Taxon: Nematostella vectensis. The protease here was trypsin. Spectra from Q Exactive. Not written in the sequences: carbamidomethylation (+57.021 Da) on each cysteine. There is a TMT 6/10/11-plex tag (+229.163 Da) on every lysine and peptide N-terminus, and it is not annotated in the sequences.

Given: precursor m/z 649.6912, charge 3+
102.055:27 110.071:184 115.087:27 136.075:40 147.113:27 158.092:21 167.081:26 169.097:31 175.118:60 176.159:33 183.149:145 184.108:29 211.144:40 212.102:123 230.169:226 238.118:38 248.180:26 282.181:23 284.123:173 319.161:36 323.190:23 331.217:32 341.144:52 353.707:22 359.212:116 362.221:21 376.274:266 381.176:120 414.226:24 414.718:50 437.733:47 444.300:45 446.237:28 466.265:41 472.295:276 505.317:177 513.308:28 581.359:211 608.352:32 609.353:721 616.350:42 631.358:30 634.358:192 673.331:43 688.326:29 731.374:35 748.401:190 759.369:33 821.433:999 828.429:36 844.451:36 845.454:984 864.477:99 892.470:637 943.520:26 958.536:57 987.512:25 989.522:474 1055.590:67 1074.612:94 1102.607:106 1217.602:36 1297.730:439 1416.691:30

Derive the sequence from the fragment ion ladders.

The precursor, m/z 649.6912 with charge state 3+, has neutral mass 1946.052 Da.

Starting from water plus a proton (19.018), the y series reads from the C-terminus:
y1 376.274: +357.256 = K(+229.16)
y2 505.317: +129.043 = E
y3 634.358: +129.041 = E
y4 748.401: +114.043 = N
y5 845.454: +97.053 = P
y6 958.536: +113.082 = L/I
y7 1055.590: +97.054 = P
What remains between the final y ion and the whole peptide (MH+)? 891.47 = residues not identified by this step

b ladder from the N-terminus, baseline proton = 1.007:
b1 359.212: +358.205 = E with the terminal +229.16
b2 472.295: +113.083 = L/I
b3 609.353: +137.058 = H
b5 821.433: +212.080 = tentatively D + P, order unknown
b6 892.470: +71.037 = A
b7 989.522: +97.052 = P
b8 1102.607: +113.085 = L/I

The steps fix ELH[212.080]APLPNEEK, where a mass stands for residues that they leave open. Read L as L or I.

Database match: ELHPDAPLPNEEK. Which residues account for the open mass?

212.080: PD, 212.080 by calculation
The peptide's calculated mass is 1946.051 Da.

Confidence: confident
Annotation: 102.055 immonium E | 110.071 immonium H | 169.097 int(AP) | 183.149 int(PL-CO) | 184.108 int(PN-CO) | 211.144 int(PL) | 212.102 int(PN) | 230.169 tag ion | 282.181 int(APL) | 284.123 int(PDA) | 331.217 a1 | 341.144 int(PNE) | 353.707 b4++ | 359.212 b1 | 376.274 y1 | 381.176 int(PDAP) | 414.226 y5-H2O++ | 414.718 y5-NH3++ | 437.733 b6-H2O++ | 444.300 a2 | 472.295 b2 | 505.317 y2 | 581.359 a3 | 609.353 b3 | 616.350 y3-H2O | 634.358 y3 | 731.374 y4-NH3 | 748.401 y4 | 821.433 b5 | 828.429 y5-NH3 | 845.454 y5 | 864.477 a6 | 892.470 b6 | 958.536 y6 | 989.522 b7 | 1055.590 y7 | 1074.612 a8 | 1102.607 b8